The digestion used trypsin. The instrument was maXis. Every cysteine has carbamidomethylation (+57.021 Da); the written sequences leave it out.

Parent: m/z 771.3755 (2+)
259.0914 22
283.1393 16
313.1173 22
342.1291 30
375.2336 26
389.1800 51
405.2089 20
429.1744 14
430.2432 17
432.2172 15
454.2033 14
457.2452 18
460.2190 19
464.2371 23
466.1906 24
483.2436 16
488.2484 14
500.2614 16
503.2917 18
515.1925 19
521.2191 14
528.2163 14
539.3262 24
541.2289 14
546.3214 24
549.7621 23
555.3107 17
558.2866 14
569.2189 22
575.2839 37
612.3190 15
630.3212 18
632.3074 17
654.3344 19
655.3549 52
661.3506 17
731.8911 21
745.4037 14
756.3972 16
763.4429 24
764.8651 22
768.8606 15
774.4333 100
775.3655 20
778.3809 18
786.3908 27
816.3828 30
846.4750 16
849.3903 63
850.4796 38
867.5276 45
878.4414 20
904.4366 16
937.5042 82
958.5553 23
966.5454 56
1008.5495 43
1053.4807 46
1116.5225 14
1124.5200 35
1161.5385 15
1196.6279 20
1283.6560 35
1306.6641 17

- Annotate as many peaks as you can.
  937.5042  y8
1008.5495  y9
850.4796  y7
1283.6560  y12
375.2336  y3
763.4429  y6
259.0914  b2
1196.6279  y11
503.2917  y4

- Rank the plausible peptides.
  1. EESSTASSFLQSIR - 0.99

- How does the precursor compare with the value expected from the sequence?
  Theoretical m/z = 771.3757, thus error = -0.3 ppm.